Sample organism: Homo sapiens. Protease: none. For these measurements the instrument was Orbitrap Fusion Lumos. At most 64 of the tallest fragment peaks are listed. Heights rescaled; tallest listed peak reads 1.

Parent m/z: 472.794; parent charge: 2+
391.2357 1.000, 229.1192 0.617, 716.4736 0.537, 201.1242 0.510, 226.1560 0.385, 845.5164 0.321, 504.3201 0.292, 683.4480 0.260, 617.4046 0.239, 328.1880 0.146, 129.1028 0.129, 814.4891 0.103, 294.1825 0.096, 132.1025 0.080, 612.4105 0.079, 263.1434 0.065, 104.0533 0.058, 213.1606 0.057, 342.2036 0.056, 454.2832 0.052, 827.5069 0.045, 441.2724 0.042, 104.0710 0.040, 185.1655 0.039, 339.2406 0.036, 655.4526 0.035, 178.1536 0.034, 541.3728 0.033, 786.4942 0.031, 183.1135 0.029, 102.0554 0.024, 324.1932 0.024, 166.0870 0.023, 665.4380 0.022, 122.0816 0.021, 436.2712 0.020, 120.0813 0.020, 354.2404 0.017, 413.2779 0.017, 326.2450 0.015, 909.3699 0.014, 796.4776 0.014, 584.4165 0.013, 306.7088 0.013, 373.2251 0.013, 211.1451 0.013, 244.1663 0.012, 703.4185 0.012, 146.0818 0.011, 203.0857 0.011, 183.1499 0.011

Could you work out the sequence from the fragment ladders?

The precursor ion at m/z 472.794 carries charge 2+, so its neutral mass is 943.573 Da.

The y ladder begins at 19.018 (water plus a proton) and is read from the C-terminus:
y1 166.0870: +147.0692 = F
y2 294.1825: +128.0955 = K
y3 391.2357: +97.0532 = P
y4 504.3201: +113.0844 = L/I
y5 617.4046: +113.0845 = L/I
y6 716.4736: +99.0690 = V
y7 845.5164: +129.0428 = E
From the final y ion to the full peptide (MH+): 99.06 = V

Beginning at a proton (1.007), read the b ions from the N-terminus:
b2 229.1192: +228.1119 = a gap that fits D + L/I, or E + V, or M + P (order open)
b3 328.1880: +99.0688 = V
b4 441.2724: +113.0844 = L/I

matched_peptide = VEVLLPKF; calculated_mass = 943.574 Da. The mass differences alone cannot distinguish L from I.

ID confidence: 99%
Interpreted peaks:
ion	m/z
y3	391.2357
b2	229.1192
y6	716.4736
a2	201.1242
internal PK	226.1560
y7	845.5164
y4	504.3201
y5	617.4046
b3	328.1880
y2	294.1825
internal VL	213.1606
internal EVL	342.2036
y7-H2O	827.5069
b4	441.2724
internal VL-CO	185.1655
internal LPK	339.2406
E immonium	102.0554
internal EVL-H2O	324.1932
y1	166.0870
F immonium	120.0813
a4	413.2779
internal VLL	326.2450
y3-H2O	373.2251
internal LP	211.1451
internal LP-CO	183.1499
Probably mixed in: KLSLVAAML, 2+, precursor 473.29. Ions: y1 132.1025, y2 263.1434, b5 541.3728, b6 612.4105, b7 683.4480, b8 814.4891